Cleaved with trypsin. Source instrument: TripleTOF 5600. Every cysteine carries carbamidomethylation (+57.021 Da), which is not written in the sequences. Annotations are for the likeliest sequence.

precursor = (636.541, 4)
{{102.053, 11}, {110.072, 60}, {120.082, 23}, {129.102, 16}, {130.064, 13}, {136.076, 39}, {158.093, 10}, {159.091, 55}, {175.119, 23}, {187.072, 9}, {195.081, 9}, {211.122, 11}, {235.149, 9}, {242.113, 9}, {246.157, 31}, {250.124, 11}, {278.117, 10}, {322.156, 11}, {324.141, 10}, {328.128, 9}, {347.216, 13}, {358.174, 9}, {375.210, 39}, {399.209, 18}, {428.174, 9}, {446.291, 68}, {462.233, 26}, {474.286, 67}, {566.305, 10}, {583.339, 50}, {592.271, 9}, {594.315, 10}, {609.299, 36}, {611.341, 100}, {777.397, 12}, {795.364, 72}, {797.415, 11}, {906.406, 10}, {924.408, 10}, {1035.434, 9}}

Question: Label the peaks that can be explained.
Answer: [(175.119, "y(1)"), (246.157, "y(2)"), (462.233, "y(4)"), (609.299, "y(5)"), (795.364, "y(7)"), (924.408, "y(8)"), (1035.434, "y(17)++"), (375.210, "b(3)"), (474.286, "b(4)"), (611.341, "b(5)"), (797.415, "b(6)"), (399.209, "b(6)++"), (158.093, "y(1)-NH3"), (358.174, "y(3)-NH3"), (592.271, "y(5)-NH3"), (906.406, "y(8)-H2O"), (211.122, "b(2)-NH3"), (594.315, "b(5)-NH3"), (347.216, "a(3)"), (446.291, "a(4)"), (187.072, "int. GE"), (110.072, "immonium H"), (120.082, "immonium F"), (136.076, "immonium Y"), (159.091, "immonium W")]

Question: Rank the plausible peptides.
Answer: RAFVHWYMGEGREEGEFSEAR
Confidence: 0.99
Other candidates: -